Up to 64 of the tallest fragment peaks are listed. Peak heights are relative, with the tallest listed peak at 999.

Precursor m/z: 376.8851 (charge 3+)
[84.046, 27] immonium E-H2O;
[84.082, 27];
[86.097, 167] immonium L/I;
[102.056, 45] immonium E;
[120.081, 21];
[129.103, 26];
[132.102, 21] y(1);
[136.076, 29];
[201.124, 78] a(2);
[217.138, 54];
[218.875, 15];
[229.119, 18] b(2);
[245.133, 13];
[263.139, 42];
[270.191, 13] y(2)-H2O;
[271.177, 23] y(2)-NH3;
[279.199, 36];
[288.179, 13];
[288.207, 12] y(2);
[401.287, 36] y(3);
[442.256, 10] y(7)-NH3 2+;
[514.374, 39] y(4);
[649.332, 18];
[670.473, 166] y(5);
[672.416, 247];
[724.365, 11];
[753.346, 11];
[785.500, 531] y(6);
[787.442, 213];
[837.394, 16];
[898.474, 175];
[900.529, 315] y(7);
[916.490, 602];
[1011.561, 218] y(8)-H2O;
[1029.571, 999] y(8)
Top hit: VEDDRLLRL (0.99)
Mods: none | Molecular formula: C48H85N15O16 | Theoretical neutral mass: 1127.6299 Da | Intensity explained: 63% | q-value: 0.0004 | Source protein: Puromycin-sensitive aminopeptidase (NPEPPS, P55786) | Protein positions: 513-521 | Taxon: Homo sapiens

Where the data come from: Species of origin: Homo sapiens. Sample conditions: extract: MHC class I immunoprecipitated peptides. Enzyme field: none; sample not digested. Data were collected on orbitrap.